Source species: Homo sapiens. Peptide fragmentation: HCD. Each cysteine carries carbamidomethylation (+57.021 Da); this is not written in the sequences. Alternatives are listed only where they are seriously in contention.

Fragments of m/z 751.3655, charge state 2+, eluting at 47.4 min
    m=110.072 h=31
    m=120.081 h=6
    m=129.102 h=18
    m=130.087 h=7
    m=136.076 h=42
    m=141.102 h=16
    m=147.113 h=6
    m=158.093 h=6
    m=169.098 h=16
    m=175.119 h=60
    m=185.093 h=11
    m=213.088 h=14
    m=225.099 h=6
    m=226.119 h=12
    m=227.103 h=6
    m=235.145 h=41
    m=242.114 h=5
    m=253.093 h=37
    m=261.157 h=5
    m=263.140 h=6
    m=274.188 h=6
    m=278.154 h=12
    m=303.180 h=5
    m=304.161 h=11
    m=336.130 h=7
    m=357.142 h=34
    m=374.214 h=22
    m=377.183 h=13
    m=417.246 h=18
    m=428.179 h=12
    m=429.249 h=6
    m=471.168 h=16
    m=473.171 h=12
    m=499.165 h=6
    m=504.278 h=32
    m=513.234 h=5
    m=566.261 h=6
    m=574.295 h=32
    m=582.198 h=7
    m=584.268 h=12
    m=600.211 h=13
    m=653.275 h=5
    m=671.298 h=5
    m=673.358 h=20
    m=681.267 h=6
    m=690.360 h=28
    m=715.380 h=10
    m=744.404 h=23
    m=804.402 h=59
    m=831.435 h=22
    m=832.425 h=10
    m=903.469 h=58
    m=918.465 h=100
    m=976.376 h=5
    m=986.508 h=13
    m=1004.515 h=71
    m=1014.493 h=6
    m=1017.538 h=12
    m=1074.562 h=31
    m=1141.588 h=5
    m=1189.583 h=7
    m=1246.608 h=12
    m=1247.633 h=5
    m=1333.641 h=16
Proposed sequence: APSGDGVSSAVAEAQR (99%)
Modifications: none | Molecular formula: C60H100N20O25 | Theoretical neutral mass: 1500.7168 Da | Precursor mass error: -0.3 ppm | Backbone bonds with an ion: 13 of 15 | Source protein: Eukaryotic peptide chain release factor GTP-binding subunit ERF3B (GSPT2, Q8IYD1) | Position in protein: 26-41
Ions assigned:
141.102	a2
158.093	y1-NH3
169.098	b2
175.119	y1
242.114	int(PSG)
303.180	y2
357.142	int(PSGD)
374.214	y3
428.179	b5
513.234	int(PSGDGV)
566.261	b7-H2O
574.295	y5
584.268	b7
671.298	b8
673.358	y6
744.404	y7
831.435	y8
918.465	y9
1017.538	y10
1074.562	y11
1189.583	y12
1246.608	y13
1333.641	y14